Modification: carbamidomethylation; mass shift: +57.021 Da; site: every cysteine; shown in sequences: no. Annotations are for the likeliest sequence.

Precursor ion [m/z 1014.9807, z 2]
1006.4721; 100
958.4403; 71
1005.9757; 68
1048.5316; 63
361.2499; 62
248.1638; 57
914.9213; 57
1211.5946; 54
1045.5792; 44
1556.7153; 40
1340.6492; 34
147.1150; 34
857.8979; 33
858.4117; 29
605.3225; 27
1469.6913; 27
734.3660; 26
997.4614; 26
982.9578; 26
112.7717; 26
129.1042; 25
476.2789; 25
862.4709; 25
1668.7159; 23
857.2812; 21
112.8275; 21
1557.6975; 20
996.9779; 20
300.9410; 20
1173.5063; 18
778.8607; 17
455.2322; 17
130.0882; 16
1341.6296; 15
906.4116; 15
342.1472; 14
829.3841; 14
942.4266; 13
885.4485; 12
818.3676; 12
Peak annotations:
147.1150  y1+
248.1638  y2+
361.2499  y3+
476.2789  y4+
605.3225  y5+
734.3660  y6+
862.4709  y7+
1048.5316  y9+
1211.5946  y10+
1340.6492  y11+
1469.6913  y12+
1556.7153  y13+
778.8607  y13++
829.3841  y14++
857.8979  y15++
914.9213  y16++
958.4403  y17++
818.3676  b8+
1668.7159  b15+
129.1042  y1-H2O+
130.0882  y1-NH3+
906.4116  y16-NH3++
455.2322  b5-H2O+
1005.9757  precursor-H2O++
1006.4721  precursor-NH3++
Call: ISNGTSEEYGEKEEDLTK
Chance of being right: 0.99
Modified residues: none
Elemental formula: C84H133N21O37
Error: +14.6 ppm
Matched intensity: 74%
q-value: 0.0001
Measured neutral mass: 2027.947 Da

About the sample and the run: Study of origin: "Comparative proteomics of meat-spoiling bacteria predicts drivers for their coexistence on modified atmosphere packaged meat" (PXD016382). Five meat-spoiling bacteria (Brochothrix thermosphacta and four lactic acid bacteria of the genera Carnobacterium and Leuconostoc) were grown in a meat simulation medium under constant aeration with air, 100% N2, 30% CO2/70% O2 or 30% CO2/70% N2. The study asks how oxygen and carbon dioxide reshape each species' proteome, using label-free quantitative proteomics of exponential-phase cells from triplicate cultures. Sample conditions: material: bacterial cells; medium: meat simulation medium; time: exponential growth phase. The proteins had been digested by trypsin. These are HCD spectra acquired on Q Exactive HF-X.